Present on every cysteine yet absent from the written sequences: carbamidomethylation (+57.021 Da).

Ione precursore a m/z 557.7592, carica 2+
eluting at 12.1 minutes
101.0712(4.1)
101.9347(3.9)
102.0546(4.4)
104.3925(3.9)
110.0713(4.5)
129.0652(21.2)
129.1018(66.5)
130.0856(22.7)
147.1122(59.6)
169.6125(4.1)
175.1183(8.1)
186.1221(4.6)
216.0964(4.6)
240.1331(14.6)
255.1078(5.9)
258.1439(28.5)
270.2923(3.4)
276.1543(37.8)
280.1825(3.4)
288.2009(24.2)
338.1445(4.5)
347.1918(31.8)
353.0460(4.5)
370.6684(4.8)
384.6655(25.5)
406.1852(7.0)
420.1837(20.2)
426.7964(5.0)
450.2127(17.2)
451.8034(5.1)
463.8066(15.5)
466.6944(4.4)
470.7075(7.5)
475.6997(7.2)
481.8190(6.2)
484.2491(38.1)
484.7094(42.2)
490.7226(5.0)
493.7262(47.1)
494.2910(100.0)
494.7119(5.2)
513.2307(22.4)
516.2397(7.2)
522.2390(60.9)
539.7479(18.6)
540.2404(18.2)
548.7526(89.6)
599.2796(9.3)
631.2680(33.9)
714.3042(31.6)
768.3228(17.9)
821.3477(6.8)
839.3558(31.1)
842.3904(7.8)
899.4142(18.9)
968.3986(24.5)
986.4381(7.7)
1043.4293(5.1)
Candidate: AGSGKN(deam)DHAEK - almost certain
PTMs: deamidation on N6 | Elemental formula: C44H71N15O19 | Precursor error: -1.1 ppm | Cleavages seen: 10 of 10 | Protein match: Ran-specific GTPase-activating protein (RANBP1, P43487) | Species: Homo sapiens | Precursor neutral mass: 1113.504 Da
Identified fragments: 548.7526 (precursor-H2O++) | 129.1018 (y1-H2O+) | 522.2390 (y10++) | 147.1122 (y1+) | 493.7262 (y9++) | 484.7094 (b10++) | 484.2491 (y4+) | 276.1543 (y2+) | 631.2680 (b7+) | 347.1918 (y3+) | 714.3042 (y6+) | 839.3558 (b9+) | 258.1439 (y2-H2O+) | 384.6655 (b8++) | 968.3986 (b10+) | 130.0856 (y1-NH3+) | 513.2307 (y10-H2O++) | 129.0652 (b2+) | 420.1837 (b9++) | 899.4142 (y8+) | 768.3228 (b8+) | 450.2127 (y8++) | 599.2796 (y5+) | 842.3904 (y7+) | 986.4381 (y9+) | 475.6997 (b10-H2O++) | 516.2397 (b6+) | 821.3477 (b9-H2O+) | 255.1078 (b4-H2O+) | 186.1221 (int(GK)) | 216.0964 (b3+) | 110.0713 (immonium H) | 338.1445 (int(HAE)) | 102.0546 (immonium E) | 101.0712 (a2+)

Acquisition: Sample species: Homo sapiens. The digesting enzyme was trypsin. How were the ions fragmented? By HCD.